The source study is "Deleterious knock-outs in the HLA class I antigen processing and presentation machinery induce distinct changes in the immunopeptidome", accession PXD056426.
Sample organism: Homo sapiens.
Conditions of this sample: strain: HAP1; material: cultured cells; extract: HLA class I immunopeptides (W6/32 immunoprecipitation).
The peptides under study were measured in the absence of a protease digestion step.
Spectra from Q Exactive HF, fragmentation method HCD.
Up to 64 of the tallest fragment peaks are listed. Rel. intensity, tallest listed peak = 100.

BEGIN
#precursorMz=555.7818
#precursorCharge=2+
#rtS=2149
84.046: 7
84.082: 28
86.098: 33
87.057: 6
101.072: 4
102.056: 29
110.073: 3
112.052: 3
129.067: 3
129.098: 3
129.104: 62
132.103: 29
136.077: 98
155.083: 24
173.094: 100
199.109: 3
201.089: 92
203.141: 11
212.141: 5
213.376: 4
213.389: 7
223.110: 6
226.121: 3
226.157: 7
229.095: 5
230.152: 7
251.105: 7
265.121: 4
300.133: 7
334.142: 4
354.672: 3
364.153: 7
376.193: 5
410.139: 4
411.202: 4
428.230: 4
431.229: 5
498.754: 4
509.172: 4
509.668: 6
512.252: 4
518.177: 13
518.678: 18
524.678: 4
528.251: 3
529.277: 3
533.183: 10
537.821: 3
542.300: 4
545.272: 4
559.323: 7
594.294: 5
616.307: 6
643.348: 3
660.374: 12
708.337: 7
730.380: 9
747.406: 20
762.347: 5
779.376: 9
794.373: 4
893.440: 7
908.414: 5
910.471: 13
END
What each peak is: 84.05 immonium E-H2O, 84.08 immonium K-NH3, 86.10 immonium L/I, 87.06 immonium N, 102.06 immonium E, 132.10 y1, 136.08 immonium Y, 173.09 a2, 201.09 b2, 203.14 y2, 212.14 int. TK-H2O, 223.11 int. YS-CO, 229.10 int. NN, 230.15 int. TK, 251.11 int. YS, 300.13 int. NNA, 364.15 b3, 428.23 int. KNNA, 431.23 y4, 542.30 y5-NH3, 559.32 y5, 643.35 y6-NH3, 660.37 y6, 730.38 y7-NH3, 747.41 y7, 794.37 b7, 893.44 y8-NH3, 908.41 b8, 910.47 y8
Top candidate: AEYSTKNNAL, near certain
Calculated mass: 1109.5353 Da; Precursor error: +12.4 ppm; Bonds covered: 8 of 9; Protein match: Signal peptidase complex subunit 3 (SPCS3, P61009); Residues: 91-100; Taxon: Homo sapiens; Precursor neutral mass: 1109.549 Da; Stretches of unproven order: A1-E2